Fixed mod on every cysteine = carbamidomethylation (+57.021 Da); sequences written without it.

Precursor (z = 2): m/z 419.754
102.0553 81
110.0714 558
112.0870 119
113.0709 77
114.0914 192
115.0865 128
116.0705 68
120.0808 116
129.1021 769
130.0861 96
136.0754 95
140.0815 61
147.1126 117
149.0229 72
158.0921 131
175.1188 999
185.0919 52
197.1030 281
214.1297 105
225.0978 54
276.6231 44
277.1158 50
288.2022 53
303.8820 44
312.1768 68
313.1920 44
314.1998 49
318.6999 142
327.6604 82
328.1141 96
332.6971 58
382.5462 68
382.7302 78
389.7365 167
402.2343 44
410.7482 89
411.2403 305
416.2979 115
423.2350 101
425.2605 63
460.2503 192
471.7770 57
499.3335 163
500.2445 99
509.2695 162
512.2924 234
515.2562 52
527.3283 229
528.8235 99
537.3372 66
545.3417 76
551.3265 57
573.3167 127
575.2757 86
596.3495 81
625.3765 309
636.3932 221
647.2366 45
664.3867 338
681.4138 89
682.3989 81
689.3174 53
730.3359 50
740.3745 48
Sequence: GRLSLHR (prob. 60%); or GRLSIHR (prob. 35%)
Measured neutral mass: 837.493 Da
Ions assigned (best match): 110.0714 [imm H], 112.0870 [imm R-NH3], 158.0921 [y1-NH3], 175.1188 [y1], 197.1030 [b2-NH3], 214.1297 [b2], 312.1768 [y2], 313.1920 [y5++], 332.6971 [b6++], 382.7302 [y6-NH3++], 410.7482 [p-H2O++], 411.2403 [p-NH3++], 425.2605 [y3], 499.3335 [a5], 512.2924 [y4], 527.3283 [b5], 625.3765 [y5], 636.3932 [a6], 664.3867 [b6]

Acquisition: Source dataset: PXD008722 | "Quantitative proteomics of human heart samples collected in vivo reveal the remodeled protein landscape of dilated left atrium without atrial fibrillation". Sample source (organism): Homo sapiens. Conditions of this sample: material: right atrium biopsy; clinical group: mitral valve regurgitation; fraction: 11. Digestion enzyme: trypsin. Acquisition details: instrument Q Exactive, fragmentation HCD.